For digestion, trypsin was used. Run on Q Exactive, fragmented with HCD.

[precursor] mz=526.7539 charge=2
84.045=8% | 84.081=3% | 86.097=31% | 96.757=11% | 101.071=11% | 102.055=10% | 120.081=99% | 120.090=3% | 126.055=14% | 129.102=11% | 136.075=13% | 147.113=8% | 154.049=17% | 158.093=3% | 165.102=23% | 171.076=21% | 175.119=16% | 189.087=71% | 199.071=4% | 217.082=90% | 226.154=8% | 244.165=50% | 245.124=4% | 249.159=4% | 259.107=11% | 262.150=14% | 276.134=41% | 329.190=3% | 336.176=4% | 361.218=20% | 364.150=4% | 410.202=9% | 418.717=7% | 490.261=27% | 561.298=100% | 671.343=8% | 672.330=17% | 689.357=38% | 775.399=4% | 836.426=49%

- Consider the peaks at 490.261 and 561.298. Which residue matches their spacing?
  Difference 71.037, in line with alanine (A) (residue mass 71.037).

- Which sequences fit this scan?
  SEFQAEVSR
How sure: 0.99

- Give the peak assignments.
  m/z 84.045: imm E-H2O
m/z 101.071: imm Q
m/z 102.055: imm E
m/z 120.081: imm F
m/z 158.093: y_1-NH3
m/z 175.119: y_1
m/z 189.087: a_2
m/z 199.071: b_2-H2O
m/z 217.082: b_2
m/z 245.124: y_2-NH3
m/z 262.150: y_2
m/z 276.134: internal FQ
m/z 336.176: y_6-H2O++
m/z 361.218: y_3
m/z 364.150: b_3
m/z 410.202: y_7-NH3++
m/z 418.717: y_7++
m/z 490.261: y_4
m/z 561.298: y_5
m/z 671.343: y_6-H2O
m/z 672.330: y_6-NH3
m/z 689.357: y_6
m/z 836.426: y_7

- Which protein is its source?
  Histidine kinase/HSP90-like ATPase domain-containing protein (TRIADDRAFT_64388, B3SC78, Trichoplax adhaerens), residues 60 to 68.

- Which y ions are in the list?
  y1, y2, y3, y4, y5, y6 and y7.

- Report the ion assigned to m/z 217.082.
  The peak at m/z 217.082 comes from b_2, that is, the first 2 residues (SE), charge 1+.

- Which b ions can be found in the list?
  b2 and b3.